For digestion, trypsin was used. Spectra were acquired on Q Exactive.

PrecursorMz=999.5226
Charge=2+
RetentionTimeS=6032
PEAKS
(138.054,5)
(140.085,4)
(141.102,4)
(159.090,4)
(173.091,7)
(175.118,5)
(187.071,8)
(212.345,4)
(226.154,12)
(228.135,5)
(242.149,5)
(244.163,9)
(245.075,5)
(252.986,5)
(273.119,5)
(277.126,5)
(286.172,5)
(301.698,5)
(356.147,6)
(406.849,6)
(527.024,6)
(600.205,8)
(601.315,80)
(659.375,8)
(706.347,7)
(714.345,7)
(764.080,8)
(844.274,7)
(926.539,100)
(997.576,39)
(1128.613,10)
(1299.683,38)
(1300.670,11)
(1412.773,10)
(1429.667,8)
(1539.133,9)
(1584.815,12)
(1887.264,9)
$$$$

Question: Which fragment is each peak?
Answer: b2 = 173.091, y1 = 175.118, int VQ = 228.135, int LQ = 242.149, b3 = 286.172, y6 = 659.375, y9 = 926.539, y10 = 997.576, y11 = 1128.613, y13 = 1299.683, y14 = 1412.773, y16 = 1584.815

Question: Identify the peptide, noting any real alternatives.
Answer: TALQGDLGNMAPGLSVQAVR
Posterior probability: 99%

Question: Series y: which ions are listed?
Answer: y1, y6, y9, y10, y11, y13, y14 and y16.

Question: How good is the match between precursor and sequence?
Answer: The computed m/z is 999.5255; the error is therefore -2.9 ppm.

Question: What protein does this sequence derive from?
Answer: ERLIN (MEDL_40611, A0A8S3T2U0), residues 132 to 151; number of other genes with the same peptide: 1.